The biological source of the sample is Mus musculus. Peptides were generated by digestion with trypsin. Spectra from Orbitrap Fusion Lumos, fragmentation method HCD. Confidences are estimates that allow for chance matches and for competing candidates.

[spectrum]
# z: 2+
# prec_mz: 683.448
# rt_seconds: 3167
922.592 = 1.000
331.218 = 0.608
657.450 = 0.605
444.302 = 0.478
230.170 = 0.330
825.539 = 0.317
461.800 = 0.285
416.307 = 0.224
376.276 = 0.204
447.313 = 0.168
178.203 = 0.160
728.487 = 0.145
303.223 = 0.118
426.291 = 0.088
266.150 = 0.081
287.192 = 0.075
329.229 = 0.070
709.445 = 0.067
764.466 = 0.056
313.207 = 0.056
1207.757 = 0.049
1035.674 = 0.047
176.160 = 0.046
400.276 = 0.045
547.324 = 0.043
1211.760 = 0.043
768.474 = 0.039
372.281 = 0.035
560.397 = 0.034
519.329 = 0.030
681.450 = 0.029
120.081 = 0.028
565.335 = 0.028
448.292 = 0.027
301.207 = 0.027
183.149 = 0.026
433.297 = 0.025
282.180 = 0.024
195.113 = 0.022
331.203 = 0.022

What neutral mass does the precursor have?
First m/z − 1.00728, then × 2: 1364.881 Da.

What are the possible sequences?
(tmt)-TIPPAPLAK(tmt) (99%)

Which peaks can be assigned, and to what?
y7	922.592
b1	331.218
y4	657.450
b2	444.302
cleaved tag	230.170
y6	825.539
y7(2+)	461.800
a2	416.307
y1	376.276
y2	447.313
y5	728.487
a1	303.223
b2-H2O	426.291
int PPA	266.150
y4(2+)	329.229
b5	709.445
y8	1035.674
int PPAPLA	547.324
y3	560.397
a5	681.450
int APL	282.180
int PP	195.113

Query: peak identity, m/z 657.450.
Assignment for m/z 657.450: y4, i.e. the last 4 residues (PLAK), charge 1+.

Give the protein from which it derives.
Hydroxymethylglutaryl-CoA synthase, mitochondrial (Hmgcs2, P54869), residues 38 to 46.